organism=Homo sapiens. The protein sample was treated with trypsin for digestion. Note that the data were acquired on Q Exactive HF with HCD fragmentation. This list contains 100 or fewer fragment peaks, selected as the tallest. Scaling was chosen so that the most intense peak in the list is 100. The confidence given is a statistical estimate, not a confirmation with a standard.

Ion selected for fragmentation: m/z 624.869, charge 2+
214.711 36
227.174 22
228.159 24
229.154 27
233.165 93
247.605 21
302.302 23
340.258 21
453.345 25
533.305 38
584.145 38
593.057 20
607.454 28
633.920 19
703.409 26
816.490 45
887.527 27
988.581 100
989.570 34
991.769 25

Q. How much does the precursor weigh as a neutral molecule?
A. Evaluating 2 × (m/z − 1.00728) gives 1247.723 Da.

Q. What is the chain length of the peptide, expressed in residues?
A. 11 residues.

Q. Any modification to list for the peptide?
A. Yes, as follows: acetylation on K6.

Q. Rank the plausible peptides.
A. FITALK(ac)STGLR
Estimated probability: 99%
Also possible: none found

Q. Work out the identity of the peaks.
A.
233.165,a2
533.305,y5
703.409,y6
816.490,y7
887.527,y8
988.581,y9

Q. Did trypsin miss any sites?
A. There are none.

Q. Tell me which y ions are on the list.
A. y5, y6, y7, y8 and y9.

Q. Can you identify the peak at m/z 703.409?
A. mz=703.409; ion=y6; description=the last 6 residues (KSTGLR), charge 1+

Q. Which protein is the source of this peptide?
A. Glutaminase kidney isoform, mitochondrial (GLS, O94925), residues 159 to 169.